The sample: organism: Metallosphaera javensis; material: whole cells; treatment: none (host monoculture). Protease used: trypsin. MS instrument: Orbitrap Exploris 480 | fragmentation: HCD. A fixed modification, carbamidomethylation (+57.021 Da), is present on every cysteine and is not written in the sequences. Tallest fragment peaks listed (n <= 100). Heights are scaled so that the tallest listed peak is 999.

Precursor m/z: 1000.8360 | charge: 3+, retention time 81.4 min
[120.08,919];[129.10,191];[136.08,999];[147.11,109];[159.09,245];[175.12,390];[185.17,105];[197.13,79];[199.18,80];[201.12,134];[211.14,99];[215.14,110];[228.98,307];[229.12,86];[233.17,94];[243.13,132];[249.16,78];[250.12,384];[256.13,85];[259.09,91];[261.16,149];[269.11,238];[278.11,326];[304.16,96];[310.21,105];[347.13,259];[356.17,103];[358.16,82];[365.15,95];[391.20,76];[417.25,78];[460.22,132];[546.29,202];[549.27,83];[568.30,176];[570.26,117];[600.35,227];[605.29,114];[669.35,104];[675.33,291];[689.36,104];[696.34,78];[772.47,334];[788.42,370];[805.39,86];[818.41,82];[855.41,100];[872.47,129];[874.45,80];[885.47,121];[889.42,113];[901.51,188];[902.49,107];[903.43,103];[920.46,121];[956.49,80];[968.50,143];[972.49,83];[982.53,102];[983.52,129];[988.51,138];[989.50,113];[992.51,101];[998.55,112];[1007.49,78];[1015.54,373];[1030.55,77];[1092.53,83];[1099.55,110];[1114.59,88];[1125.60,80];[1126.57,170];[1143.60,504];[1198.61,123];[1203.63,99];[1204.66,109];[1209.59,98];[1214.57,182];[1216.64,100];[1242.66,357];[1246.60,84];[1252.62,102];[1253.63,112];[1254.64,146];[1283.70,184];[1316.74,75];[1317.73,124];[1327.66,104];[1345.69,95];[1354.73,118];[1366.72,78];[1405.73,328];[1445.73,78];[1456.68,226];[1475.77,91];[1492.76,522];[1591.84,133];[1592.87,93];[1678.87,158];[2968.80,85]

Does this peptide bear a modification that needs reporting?
The answer is no.

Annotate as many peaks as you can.
- imm. Y, 136.08
- y1, 175.12
- internal-SI, 201.12
- internal-IE-CO, 215.14
- internal-IE, 243.13
- a2, 250.12
- internal-EE, 259.09
- b2, 278.11
- y2, 304.16
- b3-H2O, 347.13
- b3, 365.15
- internal-YVQ, 391.20
- y3, 417.25
- b4-H2O, 460.22
- y4, 546.29
- b5, 549.27
- y5, 675.33
- y6, 788.42
- y7, 901.51
- b9-NH3, 903.43
- b9, 920.46
- y17-H2O^2+, 988.51
- b10, 1007.49
- y8, 1015.54
- y9-H2O, 1125.60
- y9-NH3, 1126.57
- y9, 1143.60
- y10, 1242.66
- y23-NH3^2+, 1253.63
- y11, 1405.73
- y12, 1492.76
- y13, 1591.84
- y14, 1678.87

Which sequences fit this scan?
NYSIANSAVSMALSVSYVQNLIEELER, probability 99%

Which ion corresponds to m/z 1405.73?
The peak at m/z 1405.73 is the ion y11, which here means the last 11 residues (YVQNLIEELER), charge 1+.

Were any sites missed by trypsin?
None present.

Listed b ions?
b2, b3, b5, b9 and b10.

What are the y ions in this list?
y1, y2, y3, y4, y5, y6, y7, y8, y9, y10, y11, y12, y13 and y14.